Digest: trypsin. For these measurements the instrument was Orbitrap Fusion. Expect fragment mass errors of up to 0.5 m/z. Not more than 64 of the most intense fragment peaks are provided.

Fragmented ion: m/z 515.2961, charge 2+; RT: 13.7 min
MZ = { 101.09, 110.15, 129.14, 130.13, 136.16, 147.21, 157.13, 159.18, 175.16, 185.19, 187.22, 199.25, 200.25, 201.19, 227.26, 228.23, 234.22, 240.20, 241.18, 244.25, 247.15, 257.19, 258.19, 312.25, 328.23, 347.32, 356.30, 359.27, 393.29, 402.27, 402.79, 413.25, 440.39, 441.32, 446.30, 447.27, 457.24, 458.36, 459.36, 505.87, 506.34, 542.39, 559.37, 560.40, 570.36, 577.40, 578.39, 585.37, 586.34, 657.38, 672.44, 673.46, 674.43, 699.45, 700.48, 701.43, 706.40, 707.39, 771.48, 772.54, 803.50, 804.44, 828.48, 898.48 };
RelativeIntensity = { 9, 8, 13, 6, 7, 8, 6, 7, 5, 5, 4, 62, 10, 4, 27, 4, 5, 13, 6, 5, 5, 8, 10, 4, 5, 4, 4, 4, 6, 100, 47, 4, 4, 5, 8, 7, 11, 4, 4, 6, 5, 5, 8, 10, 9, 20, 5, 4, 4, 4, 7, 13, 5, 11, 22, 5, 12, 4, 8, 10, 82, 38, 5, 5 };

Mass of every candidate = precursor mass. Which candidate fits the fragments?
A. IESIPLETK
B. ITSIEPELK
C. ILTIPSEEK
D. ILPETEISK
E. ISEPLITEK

D, peptide ILPETEISK.

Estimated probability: 99%
Interpreted peaks: y1-H2O = 129.14, y1 = 147.21, a2 = 199.25, b2 = 227.26, y2 = 234.22, y3 = 347.32, y7(2+) = 402.27, precursor-H2O(2+) = 506.34, y5-H2O = 559.37, y5-NH3 = 560.40, y5 = 577.40, y5+i = 578.39, y6 = 706.40, y6+i = 707.39, y7 = 803.50, y7+i = 804.44, y8-H2O = 898.48